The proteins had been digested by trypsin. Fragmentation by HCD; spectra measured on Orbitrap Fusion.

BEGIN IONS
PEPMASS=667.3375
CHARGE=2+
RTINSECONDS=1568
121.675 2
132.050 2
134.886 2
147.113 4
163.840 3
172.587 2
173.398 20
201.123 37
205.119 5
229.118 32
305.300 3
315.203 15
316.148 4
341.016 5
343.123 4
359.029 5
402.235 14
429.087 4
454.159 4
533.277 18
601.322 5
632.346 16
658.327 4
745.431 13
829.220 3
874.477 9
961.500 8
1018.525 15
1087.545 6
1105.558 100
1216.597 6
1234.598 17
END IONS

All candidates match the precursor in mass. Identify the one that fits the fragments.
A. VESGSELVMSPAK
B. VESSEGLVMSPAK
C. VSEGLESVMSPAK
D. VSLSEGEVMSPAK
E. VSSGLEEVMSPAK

A; VESGSELVMSPAK. The b and y ions that match come to 13 for A, 11 for B, 9 for C, 6 for D and 6 for E.

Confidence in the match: confident
Marked peaks:
| m/z | ion |
|---|---|
| 147.113 | y1+ |
| 201.123 | a2+ |
| 229.118 | b2+ |
| 315.203 | y3+ |
| 316.148 | b3+ |
| 402.235 | y4+ |
| 533.277 | y5+ |
| 632.346 | y6+ |
| 658.327 | precursor-H2O++ |
| 745.431 | y7+ |
| 874.477 | y8+ |
| 961.500 | y9+ |
| 1018.525 | y10+ |
| 1087.545 | y11-H2O+ |
| 1105.558 | y11+ |
| 1216.597 | y12-H2O+ |
| 1234.598 | y12+ |